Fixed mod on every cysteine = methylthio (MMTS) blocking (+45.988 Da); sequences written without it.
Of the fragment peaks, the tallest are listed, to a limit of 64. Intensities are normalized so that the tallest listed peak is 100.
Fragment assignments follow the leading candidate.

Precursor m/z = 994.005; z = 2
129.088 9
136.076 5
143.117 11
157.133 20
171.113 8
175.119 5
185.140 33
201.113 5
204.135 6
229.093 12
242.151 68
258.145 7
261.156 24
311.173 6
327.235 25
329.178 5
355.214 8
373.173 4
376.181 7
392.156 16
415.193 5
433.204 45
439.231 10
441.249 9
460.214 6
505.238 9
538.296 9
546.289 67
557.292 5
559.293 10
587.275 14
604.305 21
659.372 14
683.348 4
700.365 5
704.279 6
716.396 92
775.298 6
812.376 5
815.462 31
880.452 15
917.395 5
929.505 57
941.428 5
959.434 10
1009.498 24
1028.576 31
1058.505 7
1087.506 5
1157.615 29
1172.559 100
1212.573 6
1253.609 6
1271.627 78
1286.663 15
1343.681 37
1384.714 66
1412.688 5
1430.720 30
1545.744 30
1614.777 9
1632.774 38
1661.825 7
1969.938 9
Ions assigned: int. LG-CO = 143.117, a_2 = 157.133, int. LG = 171.113, y_2 = 204.135, b_3 = 242.151, int. GLS = 258.145, y_3 = 261.156, int. GLSD = 373.173, y_4 = 376.181, y_5-H2O = 415.193, y_5 = 433.204, y_6 = 546.289, b_6 = 557.292, y_7 = 659.372, y_8 = 716.396, b_9-H2O = 812.376, y_9 = 815.462, y_10 = 929.505, b_10-H2O = 941.428, b_10 = 959.434, y_11 = 1028.576, b_11 = 1058.505, y_12 = 1157.615, b_12 = 1172.559, b_13-H2O = 1253.609, b_13 = 1271.627, y_13 = 1286.663, y_14 = 1343.681, y_15-H2O = 1412.688, y_15 = 1430.720, y_16 = 1545.744, y_17-H2O = 1614.777, y_17 = 1632.774
Best hit: ALGLSDSGEEVNVGILGDGGK (prob. 99%)
Theoretical neutral mass: 1985.9906 Da
Observed mass: 1985.995 Da
Order not fixed by the main ion series: A1-G3, G20-K21

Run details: The biological source of the sample is Acipenser baerii. The digest was prepared with trypsin. The measurements were made on Orbitrap Exploris 480.